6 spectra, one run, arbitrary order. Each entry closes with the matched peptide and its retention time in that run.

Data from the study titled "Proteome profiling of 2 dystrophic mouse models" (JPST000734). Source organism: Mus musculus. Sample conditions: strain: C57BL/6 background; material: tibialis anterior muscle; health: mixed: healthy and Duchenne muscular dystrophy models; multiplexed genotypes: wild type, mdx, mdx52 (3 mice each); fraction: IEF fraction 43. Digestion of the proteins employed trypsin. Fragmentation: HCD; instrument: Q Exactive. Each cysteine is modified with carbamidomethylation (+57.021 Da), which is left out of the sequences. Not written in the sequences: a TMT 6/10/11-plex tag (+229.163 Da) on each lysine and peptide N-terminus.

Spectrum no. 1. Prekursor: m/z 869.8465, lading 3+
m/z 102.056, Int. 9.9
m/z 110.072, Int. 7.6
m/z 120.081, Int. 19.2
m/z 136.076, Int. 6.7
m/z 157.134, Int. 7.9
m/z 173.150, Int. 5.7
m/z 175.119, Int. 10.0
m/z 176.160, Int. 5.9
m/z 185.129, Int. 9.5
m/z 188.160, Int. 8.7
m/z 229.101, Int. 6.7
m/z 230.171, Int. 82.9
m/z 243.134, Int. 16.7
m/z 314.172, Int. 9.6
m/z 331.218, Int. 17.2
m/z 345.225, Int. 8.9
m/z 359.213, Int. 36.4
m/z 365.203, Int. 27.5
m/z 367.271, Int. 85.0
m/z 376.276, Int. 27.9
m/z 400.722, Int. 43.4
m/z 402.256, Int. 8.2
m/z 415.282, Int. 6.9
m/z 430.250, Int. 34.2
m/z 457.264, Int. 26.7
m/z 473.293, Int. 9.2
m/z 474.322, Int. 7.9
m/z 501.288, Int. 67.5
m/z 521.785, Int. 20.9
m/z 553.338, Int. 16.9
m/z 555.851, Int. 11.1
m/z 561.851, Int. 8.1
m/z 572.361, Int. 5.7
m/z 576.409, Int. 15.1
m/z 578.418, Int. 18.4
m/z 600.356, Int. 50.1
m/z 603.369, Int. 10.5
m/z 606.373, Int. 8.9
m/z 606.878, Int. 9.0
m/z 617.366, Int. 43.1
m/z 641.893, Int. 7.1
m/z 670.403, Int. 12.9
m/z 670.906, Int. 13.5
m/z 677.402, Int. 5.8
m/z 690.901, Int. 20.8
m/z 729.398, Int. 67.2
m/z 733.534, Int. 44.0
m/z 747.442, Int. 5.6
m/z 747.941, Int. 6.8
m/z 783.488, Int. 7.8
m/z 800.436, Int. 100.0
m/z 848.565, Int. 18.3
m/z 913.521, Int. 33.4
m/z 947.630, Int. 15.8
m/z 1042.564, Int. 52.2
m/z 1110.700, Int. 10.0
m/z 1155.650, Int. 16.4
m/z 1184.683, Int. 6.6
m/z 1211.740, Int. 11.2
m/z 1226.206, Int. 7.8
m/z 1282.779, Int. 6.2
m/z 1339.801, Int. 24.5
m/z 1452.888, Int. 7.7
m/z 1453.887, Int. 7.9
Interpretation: EAAVEALELLGATYVDKK [very strong]
Annotated peaks:
m/z 376.276: y1
m/z 733.534: y2
m/z 367.271: y2 2+
m/z 848.565: y3
m/z 947.630: y4
m/z 474.322: y4 2+
m/z 1110.700: y5
m/z 555.851: y5 2+
m/z 1211.740: y6
m/z 606.373: y6 2+
m/z 1282.779: y7
m/z 641.893: y7 2+
m/z 1339.801: y8
m/z 670.403: y8 2+
m/z 1452.888: y9
m/z 783.488: y10 2+
m/z 359.213: b1
m/z 430.250: b2
m/z 501.288: b3
m/z 600.356: b4
m/z 729.398: b5
m/z 800.436: b6
m/z 913.521: b7
m/z 1042.564: b8
m/z 1155.650: b9
m/z 331.218: a1
m/z 402.256: a2
m/z 473.293: a3
m/z 572.361: a4
m/z 157.134: int. AL-CO
m/z 185.129: int. AL
m/z 243.134: int. LE
m/z 314.172: int. EAL
m/z 102.056: immonium E
m/z 136.076: immonium Y
m/z 230.171: tag ion
m/z 606.878: y6 2+ isotope
m/z 670.906: y8 2+ isotope
m/z 1453.887: y9 isotope
Elution time: 58.5 minutes

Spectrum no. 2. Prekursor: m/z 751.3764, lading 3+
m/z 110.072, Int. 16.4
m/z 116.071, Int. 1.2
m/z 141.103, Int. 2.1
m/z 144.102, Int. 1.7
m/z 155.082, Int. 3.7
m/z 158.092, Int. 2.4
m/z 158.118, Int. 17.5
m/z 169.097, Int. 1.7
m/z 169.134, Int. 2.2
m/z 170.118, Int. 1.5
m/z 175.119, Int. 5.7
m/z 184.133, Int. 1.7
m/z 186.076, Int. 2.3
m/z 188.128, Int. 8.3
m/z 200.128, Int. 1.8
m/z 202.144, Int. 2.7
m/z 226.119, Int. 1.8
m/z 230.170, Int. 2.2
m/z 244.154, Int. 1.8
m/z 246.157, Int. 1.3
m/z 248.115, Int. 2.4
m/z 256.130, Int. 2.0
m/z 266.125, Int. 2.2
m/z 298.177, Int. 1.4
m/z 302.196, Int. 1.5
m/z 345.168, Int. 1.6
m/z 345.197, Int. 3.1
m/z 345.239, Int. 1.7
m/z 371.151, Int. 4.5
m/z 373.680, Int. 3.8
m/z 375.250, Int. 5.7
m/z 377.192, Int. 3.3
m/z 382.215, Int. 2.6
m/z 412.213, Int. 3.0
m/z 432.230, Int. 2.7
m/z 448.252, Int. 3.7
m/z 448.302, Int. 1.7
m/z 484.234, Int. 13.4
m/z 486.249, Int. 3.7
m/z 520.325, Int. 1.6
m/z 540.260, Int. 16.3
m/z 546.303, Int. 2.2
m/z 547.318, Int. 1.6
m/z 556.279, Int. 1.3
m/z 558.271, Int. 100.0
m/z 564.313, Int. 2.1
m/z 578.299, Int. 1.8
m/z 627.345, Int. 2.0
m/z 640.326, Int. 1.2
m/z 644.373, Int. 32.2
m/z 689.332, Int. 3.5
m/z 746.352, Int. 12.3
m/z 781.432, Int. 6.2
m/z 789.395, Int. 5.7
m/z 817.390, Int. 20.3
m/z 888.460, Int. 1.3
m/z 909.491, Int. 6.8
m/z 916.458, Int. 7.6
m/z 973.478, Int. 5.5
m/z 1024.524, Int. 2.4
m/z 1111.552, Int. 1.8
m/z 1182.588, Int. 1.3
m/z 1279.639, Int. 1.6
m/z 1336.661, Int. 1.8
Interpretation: DSEQGAVGPASDGAHPVTTAR [very strong]
Annotated peaks:
m/z 175.119: y1
m/z 246.157: y2
m/z 448.252: y4
m/z 547.318: y5
m/z 644.373: y6
m/z 781.432: y7
m/z 909.491: y9
m/z 1024.524: y10
m/z 1111.552: y11
m/z 556.279: y11 2+
m/z 1182.588: y12
m/z 1279.639: y13
m/z 640.326: y13 2+
m/z 1336.661: y14
m/z 345.197: b1
m/z 432.230: b2
m/z 689.332: b4
m/z 746.352: b5
m/z 817.390: b6
m/z 916.458: b7
m/z 973.478: b8
m/z 158.092: y1-NH3
m/z 627.345: y6-NH3
m/z 382.215: y7-H2O 2+
m/z 789.395: a6
m/z 888.460: a7
m/z 226.119: int. GPA
m/z 256.130: int. PAS
m/z 266.125: int. GAH
m/z 298.177: int. PVT
m/z 110.072: immonium H
m/z 230.170: tag ion
Elution time: 22.0 minutes

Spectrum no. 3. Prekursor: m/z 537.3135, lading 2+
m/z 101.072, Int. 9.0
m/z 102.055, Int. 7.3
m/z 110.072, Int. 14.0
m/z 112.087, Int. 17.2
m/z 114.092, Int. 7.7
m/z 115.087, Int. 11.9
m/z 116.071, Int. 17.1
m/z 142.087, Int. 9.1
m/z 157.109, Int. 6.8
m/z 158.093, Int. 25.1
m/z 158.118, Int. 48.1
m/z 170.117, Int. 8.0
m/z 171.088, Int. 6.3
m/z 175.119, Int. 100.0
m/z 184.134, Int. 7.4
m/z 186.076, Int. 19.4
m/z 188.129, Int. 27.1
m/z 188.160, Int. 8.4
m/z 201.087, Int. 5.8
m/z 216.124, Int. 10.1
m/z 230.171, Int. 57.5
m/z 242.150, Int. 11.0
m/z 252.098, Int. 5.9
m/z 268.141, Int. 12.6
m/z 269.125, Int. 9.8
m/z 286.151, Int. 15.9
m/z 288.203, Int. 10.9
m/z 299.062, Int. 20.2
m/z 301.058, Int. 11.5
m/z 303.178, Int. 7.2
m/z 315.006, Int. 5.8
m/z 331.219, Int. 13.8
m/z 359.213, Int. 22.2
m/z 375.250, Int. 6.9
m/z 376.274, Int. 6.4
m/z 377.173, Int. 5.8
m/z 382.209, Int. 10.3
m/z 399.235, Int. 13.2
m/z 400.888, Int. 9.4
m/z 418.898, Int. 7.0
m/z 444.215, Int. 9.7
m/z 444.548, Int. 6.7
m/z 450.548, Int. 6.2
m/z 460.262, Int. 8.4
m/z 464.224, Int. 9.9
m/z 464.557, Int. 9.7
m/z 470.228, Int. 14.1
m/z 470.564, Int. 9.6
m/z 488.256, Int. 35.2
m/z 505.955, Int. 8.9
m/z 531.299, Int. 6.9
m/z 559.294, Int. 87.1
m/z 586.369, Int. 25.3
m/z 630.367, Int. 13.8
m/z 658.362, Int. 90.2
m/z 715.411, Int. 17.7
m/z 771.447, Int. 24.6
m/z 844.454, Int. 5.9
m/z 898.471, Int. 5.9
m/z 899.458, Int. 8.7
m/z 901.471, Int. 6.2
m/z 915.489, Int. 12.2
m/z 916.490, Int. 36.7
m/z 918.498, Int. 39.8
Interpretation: EEAVLQR [very strong]
Annotated peaks:
m/z 175.119: y1
m/z 303.178: y2
m/z 586.369: y5
m/z 715.411: y6
m/z 359.213: b1
m/z 488.256: b2
m/z 559.294: b3
m/z 658.362: b4
m/z 771.447: b5
m/z 157.109: y1-H2O
m/z 158.093: y1-NH3
m/z 286.151: y2-NH3
m/z 399.235: y3-NH3
m/z 331.219: a1
m/z 460.262: a2
m/z 531.299: a3
m/z 630.367: a4
m/z 201.087: int. EA
m/z 242.150: int. LQ
m/z 101.072: immonium Q
m/z 102.055: immonium E
m/z 112.087: immonium R-NH3
m/z 230.171: tag ion
Elution time: 25.0 minutes

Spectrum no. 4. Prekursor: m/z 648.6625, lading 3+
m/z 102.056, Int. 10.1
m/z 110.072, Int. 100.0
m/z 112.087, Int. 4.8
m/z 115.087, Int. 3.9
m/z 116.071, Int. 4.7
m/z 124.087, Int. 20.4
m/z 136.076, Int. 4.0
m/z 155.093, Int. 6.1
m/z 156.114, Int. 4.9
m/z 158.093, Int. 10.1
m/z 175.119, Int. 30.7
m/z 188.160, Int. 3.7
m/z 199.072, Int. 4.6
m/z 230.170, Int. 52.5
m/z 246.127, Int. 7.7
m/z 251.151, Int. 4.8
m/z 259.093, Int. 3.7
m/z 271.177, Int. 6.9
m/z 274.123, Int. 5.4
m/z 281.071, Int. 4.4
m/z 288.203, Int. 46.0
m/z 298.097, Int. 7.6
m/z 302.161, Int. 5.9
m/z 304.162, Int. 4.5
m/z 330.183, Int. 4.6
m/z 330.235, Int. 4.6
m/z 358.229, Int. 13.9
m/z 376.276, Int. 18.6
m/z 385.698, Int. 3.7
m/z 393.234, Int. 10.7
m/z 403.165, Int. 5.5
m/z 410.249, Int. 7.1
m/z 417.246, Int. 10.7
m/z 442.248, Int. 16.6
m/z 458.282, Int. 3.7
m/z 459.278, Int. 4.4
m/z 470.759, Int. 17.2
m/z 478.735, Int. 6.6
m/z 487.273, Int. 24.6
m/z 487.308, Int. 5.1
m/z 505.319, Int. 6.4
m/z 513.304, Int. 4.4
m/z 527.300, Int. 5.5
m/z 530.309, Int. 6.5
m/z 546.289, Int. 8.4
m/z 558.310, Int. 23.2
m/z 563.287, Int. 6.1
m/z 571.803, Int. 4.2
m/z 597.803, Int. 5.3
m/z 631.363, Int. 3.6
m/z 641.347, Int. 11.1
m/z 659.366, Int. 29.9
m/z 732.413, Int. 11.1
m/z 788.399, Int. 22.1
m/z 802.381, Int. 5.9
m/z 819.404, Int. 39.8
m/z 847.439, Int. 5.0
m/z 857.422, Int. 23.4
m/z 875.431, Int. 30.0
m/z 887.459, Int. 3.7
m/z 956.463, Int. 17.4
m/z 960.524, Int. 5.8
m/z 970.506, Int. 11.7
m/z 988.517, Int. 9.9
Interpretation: QEATESLHCLEELR [very strong]
Annotated peaks:
m/z 175.119: y1
m/z 288.203: y2
m/z 417.246: y3
m/z 546.289: y4
m/z 819.404: y6
m/z 956.463: y7
m/z 478.735: y7 2+
m/z 358.229: b1
m/z 487.273: b2
m/z 558.310: b3
m/z 788.399: b5
m/z 875.431: b6
m/z 988.517: b7
m/z 563.287: b8 2+
m/z 158.093: y1-NH3
m/z 271.177: y2-NH3
m/z 802.381: y6-NH3
m/z 641.347: b4-H2O
m/z 857.422: b6-H2O
m/z 970.506: b7-H2O
m/z 330.235: a1
m/z 459.278: a2
m/z 530.309: a3
m/z 847.439: a6
m/z 960.524: a7
m/z 246.127: int. CL-CO
m/z 251.151: int. LH
m/z 259.093: int. EE
m/z 274.123: int. CL
m/z 298.097: int. HC
m/z 403.165: int. CLE
m/z 102.056: immonium E
m/z 110.072: immonium H
m/z 112.087: immonium R-NH3
m/z 230.170: tag ion
Elution time: 41.2 minutes

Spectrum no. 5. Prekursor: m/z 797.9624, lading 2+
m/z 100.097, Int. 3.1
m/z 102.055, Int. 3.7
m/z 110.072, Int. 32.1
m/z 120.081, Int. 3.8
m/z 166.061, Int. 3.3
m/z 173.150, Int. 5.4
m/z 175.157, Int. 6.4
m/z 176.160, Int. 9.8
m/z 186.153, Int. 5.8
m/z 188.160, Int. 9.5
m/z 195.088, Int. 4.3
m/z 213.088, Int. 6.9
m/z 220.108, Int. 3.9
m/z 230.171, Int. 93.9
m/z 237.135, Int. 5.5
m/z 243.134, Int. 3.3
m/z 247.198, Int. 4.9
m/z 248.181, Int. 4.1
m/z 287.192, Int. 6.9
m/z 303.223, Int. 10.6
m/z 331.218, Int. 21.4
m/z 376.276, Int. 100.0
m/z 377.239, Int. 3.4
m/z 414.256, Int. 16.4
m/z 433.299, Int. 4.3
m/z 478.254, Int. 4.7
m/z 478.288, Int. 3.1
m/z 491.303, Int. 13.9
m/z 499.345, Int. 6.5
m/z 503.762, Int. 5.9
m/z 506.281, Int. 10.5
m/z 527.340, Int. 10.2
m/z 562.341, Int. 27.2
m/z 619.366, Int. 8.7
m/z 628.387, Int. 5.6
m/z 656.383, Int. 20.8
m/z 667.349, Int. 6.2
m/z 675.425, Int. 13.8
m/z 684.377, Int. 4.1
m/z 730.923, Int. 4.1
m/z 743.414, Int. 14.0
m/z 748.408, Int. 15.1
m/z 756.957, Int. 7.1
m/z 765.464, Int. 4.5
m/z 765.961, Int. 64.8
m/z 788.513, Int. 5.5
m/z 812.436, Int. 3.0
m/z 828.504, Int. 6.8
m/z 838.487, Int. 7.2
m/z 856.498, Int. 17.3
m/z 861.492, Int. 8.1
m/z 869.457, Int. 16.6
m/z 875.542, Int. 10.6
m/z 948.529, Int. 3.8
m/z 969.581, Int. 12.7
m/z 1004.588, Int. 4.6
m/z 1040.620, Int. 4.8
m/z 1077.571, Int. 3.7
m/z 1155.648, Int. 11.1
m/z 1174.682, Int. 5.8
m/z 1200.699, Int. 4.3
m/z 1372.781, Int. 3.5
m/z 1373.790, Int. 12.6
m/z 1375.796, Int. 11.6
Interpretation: TM[Oxidation]LESLIADK [very strong]
Annotated peaks:
m/z 376.276: y1
m/z 491.303: y2
m/z 562.341: y3
m/z 675.425: y4
m/z 788.513: y5
m/z 875.542: y6
m/z 1004.588: y7
m/z 331.218: b1
m/z 478.254: b2
m/z 1200.699: y9-CH4SO
m/z 414.256: b2-CH4SO
m/z 527.340: b3-CH4SO
m/z 656.383: b4-CH4SO
m/z 743.414: b5-CH4SO
m/z 856.498: b6-CH4SO
m/z 969.581: b7-CH4SO
m/z 1040.620: b8-CH4SO
m/z 1155.648: b9-CH4SO
m/z 303.223: a1
m/z 765.961: precursor-CH4SO 2+
m/z 102.055: immonium E
m/z 230.171: tag ion
Elution time: 50.0 minutes

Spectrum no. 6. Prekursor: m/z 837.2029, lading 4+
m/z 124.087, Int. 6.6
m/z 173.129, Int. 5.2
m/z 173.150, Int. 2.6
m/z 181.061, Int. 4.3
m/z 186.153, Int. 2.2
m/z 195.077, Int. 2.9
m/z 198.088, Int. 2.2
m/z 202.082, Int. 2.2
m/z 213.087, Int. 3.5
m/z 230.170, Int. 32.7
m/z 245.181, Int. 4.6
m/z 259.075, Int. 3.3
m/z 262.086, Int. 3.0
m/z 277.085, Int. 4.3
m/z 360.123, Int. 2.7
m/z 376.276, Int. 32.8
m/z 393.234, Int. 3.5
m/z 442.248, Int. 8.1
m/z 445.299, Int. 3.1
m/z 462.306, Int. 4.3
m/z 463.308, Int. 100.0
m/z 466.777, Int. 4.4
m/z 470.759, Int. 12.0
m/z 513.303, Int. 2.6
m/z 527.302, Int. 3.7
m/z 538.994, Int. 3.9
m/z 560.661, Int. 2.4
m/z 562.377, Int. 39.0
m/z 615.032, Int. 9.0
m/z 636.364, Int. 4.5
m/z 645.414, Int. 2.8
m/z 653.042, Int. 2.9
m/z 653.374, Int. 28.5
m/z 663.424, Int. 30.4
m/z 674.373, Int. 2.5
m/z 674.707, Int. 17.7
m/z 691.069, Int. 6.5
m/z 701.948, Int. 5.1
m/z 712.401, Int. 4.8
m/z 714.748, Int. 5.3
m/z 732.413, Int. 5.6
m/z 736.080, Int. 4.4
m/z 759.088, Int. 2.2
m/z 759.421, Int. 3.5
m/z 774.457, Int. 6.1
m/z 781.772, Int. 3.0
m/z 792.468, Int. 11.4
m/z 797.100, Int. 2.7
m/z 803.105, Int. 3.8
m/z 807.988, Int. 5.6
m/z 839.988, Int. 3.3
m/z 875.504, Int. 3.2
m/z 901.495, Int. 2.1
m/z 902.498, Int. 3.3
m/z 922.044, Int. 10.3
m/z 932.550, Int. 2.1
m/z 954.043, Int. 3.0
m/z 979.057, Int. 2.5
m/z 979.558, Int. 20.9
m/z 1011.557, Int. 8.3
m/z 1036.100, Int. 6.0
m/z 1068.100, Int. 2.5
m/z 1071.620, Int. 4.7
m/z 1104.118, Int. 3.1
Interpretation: EKSELKM[Oxidation]EIDDLASNM[Oxidation]ETVSK [very strong]
Annotated peaks:
m/z 376.276: y1
m/z 463.308: y2
m/z 562.377: y3
m/z 663.424: y4
m/z 792.468: y5
m/z 932.550: b4
m/z 466.777: b4 2+
m/z 701.948: b6 2+
m/z 839.988: b8 2+
m/z 954.043: b10 2+
m/z 636.364: b10 3+
m/z 1011.557: b11 2+
m/z 674.707: b11 3+
m/z 1068.100: b12 2+
m/z 712.401: b12 3+
m/z 736.080: b13 3+
m/z 803.105: b15 3+
m/z 445.299: y2-H2O
m/z 645.414: y4-H2O
m/z 774.457: y5-H2O
m/z 875.504: y6-CH4SO
m/z 202.082: int. SN
m/z 259.075: int. M[Oxidation]E-H2O
m/z 262.086: int. NM[Oxidation]
m/z 277.085: int. M[Oxidation]E
m/z 230.170: tag ion
Elution time: 47.5 minutes